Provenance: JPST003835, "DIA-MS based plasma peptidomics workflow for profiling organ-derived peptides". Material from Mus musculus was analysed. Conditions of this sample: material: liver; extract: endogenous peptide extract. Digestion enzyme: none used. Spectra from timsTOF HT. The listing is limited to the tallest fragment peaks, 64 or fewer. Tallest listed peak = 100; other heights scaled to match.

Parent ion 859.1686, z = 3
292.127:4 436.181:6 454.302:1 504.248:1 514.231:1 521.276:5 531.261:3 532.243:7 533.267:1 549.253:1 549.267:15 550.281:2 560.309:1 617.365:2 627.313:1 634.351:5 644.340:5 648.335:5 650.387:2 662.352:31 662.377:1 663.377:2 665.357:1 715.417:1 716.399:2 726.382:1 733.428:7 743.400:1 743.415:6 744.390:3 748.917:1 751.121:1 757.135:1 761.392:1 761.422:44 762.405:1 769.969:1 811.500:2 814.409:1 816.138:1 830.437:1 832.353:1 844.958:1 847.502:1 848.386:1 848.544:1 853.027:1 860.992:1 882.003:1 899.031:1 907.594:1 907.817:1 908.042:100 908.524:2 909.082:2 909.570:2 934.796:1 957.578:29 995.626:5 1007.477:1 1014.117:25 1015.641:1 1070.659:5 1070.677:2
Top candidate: GSYQLLVPPPEALSKPLSVPTRLL
Match probability: 60%
Observed mass: 2574.484 Da
Peaks accounted for:
995.63,y9
908.04,y17²⁺
957.58,y18²⁺
1014.12,y19²⁺
1070.66,y20²⁺
436.18,b4
549.27,b5
662.35,b6
761.42,b7
899.03,y17-H2O²⁺
531.26,b5-H2O
532.24,b5-NH3
644.34,b6-H2O
743.42,b7-H2O
744.39,b7-NH3
521.28,a5
733.43,a7
292.13,internal YQ
454.30,internal QLLV